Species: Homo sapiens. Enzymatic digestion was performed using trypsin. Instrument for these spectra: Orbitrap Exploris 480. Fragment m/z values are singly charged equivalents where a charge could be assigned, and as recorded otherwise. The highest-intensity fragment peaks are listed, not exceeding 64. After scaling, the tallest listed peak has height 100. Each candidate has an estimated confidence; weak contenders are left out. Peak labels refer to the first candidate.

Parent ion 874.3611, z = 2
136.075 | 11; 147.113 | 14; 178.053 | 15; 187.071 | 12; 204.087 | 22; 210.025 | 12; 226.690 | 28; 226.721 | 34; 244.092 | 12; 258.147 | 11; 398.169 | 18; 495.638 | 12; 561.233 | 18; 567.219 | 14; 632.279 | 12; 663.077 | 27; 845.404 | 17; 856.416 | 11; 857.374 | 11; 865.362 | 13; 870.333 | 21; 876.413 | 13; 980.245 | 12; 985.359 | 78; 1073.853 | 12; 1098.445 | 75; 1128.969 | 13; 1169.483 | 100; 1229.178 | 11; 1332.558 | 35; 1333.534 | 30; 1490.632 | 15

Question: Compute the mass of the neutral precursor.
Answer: From (m/z − 1.00728) × 2 we get 1746.708 Da.

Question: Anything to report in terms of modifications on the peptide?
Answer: Yes, report carbamidomethylation on C13.

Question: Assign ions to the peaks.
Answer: 147.113 (y1 +K); 870.333 (y7); 985.359 (y8 +D); 1098.445 (y9 +L); 1169.483 (y10 +A); 1332.558 (y11 +Y); 258.147 (y2-H2O); 398.169 (b5-H2O); 561.233 (b6-H2O); 865.362 (prec-H2O++); 187.071 (int GE); 244.092 (int GEG); 136.075 (imm(Y))

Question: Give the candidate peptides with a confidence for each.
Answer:
1. AGEGTYALDSESC(cam)MEK: 99%

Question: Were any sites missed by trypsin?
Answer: It has none.

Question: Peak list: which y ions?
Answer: y1, y7, y8, y9, y10 and y11.

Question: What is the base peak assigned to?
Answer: The ion y10 accounts for m/z 1169.483: the last 10 residues (ALDSESCMEK), charge 1+.

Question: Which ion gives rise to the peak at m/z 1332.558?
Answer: At m/z 1332.558 the ion is y11, which denotes the last 11 residues (YALDSESCMEK), charge 1+.